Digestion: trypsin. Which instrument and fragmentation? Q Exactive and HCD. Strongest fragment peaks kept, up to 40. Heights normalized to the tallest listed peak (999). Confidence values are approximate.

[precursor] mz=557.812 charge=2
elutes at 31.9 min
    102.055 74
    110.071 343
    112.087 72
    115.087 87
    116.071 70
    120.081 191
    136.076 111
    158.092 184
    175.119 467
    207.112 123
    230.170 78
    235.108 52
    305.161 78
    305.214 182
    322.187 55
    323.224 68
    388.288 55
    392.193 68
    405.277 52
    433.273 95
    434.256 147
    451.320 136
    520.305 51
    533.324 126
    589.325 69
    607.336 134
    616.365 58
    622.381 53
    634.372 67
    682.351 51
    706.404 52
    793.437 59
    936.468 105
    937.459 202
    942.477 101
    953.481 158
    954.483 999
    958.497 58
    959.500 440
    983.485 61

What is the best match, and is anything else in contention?
(+304.21)-QSSVSFR (firm)

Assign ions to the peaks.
{"175.119": "y1", "322.187": "y2", "682.351": "y6", "433.273": "b1", "520.305": "b2", "607.336": "b3", "706.404": "b4", "793.437": "b5", "158.092": "y1-17", "305.161": "y2-17", "392.193": "y3-17", "589.325": "b3-18", "405.277": "a1", "112.087": "R-17 immonium", "120.081": "F immonium", "305.214": "tag ion"}

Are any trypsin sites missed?
There are none.

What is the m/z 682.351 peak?
For m/z 682.351, the assignment is y6: the last 6 residues (SSVSFR), charge 1+.

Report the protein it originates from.
Keratin, type II cytoskeletal 5 (KRT5, P13647), residues 4 to 10.

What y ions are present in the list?
y1, y2 and y6.